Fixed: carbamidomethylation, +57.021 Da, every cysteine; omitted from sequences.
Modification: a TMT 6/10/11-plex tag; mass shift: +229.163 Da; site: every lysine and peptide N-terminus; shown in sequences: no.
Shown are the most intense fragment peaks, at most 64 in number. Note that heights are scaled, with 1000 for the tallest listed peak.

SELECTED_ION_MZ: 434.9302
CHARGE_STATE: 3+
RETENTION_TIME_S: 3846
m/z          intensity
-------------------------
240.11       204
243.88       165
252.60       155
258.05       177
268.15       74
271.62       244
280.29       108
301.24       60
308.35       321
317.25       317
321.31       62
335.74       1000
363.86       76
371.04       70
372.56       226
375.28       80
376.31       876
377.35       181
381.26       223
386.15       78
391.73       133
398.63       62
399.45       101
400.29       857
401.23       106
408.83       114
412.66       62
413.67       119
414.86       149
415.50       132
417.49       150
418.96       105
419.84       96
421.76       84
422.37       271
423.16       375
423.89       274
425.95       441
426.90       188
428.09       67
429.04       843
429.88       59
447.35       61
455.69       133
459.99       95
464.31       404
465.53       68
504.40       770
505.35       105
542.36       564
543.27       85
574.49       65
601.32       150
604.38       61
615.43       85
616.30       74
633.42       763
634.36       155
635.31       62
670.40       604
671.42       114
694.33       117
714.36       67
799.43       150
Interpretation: AQIQEQK (confidence 0.99)
PTMs: only the fixed ones
Formula: C51[13C]8H101N13[15N]2O17
Theoretical neutral mass: 1301.7709 Da
Error: -1.6 ppm
Explained intensity: 57%
Cleavages seen: 5 of 6
Neutral mass: 1301.769 Da
Residues whose order the peaks leave open: Q2-I3
Fragment ions: y1 376.31 | y2 504.40 | y3 633.42 | y3²⁺ 317.25 | y4²⁺ 381.26 | b1 301.24 | b3 542.36 | b4 670.40 | b4²⁺ 335.74 | b5 799.43 | b5²⁺ 400.29 | b6²⁺ 464.31 | y3-H2O 615.43 | prec-H2O³⁺ 429.04 | y1 isotope 377.35 | y2 isotope 505.35 | b3 isotope 543.27 | y3 isotope 634.36 | b4 isotope 671.42

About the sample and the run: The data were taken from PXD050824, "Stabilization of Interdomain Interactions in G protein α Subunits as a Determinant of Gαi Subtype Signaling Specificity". The biological source of the sample is Homo sapiens. Digested with trypsin. The instrument in this experiment was Orbitrap Fusion; ions were fragmented by CID. Expect fragment mass errors of up to 0.5 m/z.